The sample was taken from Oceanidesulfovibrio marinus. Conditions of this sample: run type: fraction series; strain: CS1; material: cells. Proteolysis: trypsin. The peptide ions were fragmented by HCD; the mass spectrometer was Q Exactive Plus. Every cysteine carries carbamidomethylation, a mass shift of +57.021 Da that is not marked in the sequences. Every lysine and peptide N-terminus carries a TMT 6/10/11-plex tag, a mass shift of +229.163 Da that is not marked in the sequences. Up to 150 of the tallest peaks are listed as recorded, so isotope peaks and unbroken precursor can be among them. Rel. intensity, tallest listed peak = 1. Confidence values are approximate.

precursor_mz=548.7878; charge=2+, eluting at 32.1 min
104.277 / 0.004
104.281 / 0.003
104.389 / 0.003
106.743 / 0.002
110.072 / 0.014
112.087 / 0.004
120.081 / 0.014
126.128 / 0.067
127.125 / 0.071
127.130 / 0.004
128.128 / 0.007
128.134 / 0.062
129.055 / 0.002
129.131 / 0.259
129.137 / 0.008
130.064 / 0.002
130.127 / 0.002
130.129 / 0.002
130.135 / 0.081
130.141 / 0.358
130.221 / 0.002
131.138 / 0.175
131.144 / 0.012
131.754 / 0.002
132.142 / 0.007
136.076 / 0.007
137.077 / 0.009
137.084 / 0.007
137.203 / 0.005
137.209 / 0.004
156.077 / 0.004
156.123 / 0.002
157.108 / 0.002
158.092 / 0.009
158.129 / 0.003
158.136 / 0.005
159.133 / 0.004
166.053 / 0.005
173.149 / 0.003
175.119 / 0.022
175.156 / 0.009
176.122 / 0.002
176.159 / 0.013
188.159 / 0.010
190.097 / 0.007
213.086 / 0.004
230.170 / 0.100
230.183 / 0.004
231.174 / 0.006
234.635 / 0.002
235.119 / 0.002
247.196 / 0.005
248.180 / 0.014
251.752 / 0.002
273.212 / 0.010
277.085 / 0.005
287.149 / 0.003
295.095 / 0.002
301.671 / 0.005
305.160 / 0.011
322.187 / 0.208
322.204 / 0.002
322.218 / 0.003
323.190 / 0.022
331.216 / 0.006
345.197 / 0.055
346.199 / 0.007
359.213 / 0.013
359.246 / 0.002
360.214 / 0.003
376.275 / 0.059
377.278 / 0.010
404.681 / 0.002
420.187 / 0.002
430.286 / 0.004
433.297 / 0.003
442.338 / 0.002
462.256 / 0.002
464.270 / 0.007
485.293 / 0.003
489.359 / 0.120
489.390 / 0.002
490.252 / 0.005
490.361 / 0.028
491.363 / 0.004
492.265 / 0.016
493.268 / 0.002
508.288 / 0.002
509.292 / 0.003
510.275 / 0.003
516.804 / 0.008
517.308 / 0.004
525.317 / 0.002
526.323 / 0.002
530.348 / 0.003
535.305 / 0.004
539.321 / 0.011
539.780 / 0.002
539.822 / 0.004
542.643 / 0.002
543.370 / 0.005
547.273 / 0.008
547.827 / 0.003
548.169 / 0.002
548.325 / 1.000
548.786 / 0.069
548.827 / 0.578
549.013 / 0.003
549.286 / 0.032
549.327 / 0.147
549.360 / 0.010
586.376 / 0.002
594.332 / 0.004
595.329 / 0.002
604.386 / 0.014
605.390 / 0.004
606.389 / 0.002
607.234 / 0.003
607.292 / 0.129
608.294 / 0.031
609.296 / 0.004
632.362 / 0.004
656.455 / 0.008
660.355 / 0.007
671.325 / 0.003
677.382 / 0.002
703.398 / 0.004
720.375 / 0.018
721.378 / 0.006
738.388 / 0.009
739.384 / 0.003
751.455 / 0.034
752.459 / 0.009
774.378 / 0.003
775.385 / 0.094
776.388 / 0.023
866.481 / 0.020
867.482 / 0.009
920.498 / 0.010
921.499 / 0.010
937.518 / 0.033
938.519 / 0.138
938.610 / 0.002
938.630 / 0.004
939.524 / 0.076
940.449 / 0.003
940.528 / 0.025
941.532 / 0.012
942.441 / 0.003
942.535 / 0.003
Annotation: imm(R-NH3) (112.087); imm(F) (120.081); reporter ion (126.128); reporter ion (127.125); reporter ion (127.130); reporter ion (128.128); reporter ion (128.134); reporter ion (129.131); reporter ion (129.137); reporter ion (130.129); reporter ion (130.135); reporter ion (130.141); reporter ion (131.138); reporter ion (131.144); reporter ion isotope (132.142); y1-H2O (157.108); y1-NH3 (158.092); y1 (175.119); y1 isotope (176.122); whole tag (230.170); whole tag isotope (231.174); y2-NH3 (305.160); y2 (322.187); y2 isotope (323.190); a1 (331.216); b1 (359.213); b1 isotope (360.214); y3-NH3 (420.187); a2 (462.256); b2 (490.252); p-H2O^2 (539.780); p^2 (548.786); p^2 isotope (549.286); a4 (632.362); b4 (660.355); b5 (775.385); b5 isotope (776.388)
Sequence: EMGIDFR [highly likely, 90%]
Modifications: only the fixed ones; Precursor error: +2.3 ppm; Intensity explained: 37%; Measured neutral mass: 1095.561 Da; Stretches of unproven order: G3-I4